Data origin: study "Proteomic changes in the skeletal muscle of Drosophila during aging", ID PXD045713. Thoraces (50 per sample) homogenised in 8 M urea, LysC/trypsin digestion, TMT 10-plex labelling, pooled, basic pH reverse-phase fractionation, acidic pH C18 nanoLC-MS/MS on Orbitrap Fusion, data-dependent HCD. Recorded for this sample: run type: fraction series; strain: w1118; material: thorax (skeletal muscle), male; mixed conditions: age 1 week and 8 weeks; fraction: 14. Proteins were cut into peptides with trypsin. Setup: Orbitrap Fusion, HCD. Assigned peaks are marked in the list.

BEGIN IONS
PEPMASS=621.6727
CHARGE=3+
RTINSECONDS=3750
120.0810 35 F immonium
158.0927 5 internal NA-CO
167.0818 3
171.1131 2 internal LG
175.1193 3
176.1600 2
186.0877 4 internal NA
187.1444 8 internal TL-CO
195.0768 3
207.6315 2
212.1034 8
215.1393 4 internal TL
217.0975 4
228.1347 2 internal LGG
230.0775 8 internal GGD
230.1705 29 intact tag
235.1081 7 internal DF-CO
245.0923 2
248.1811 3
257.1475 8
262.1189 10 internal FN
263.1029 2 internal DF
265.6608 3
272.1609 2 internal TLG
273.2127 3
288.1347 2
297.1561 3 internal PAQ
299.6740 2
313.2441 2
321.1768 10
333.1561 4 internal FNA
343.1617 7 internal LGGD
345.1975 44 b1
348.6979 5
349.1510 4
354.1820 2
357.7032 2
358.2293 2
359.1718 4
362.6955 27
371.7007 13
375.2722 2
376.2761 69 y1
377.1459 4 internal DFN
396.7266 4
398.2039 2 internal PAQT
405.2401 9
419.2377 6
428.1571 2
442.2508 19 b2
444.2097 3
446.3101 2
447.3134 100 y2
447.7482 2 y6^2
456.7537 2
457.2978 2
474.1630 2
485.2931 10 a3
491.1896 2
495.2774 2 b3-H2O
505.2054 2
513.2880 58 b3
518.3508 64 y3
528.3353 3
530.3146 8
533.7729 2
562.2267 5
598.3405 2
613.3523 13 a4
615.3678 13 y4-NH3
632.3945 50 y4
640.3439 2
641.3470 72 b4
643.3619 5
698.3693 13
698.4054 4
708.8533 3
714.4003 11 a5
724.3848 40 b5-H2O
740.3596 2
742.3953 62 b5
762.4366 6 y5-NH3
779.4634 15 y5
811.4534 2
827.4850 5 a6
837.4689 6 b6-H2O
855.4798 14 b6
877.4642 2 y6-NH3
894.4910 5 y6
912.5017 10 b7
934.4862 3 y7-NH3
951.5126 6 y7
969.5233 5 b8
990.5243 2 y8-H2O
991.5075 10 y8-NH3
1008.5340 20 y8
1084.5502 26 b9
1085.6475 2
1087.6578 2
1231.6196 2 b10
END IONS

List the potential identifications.
  [+229.1629]-DPAQTLGGDFNAAK[+229.1629] (99%)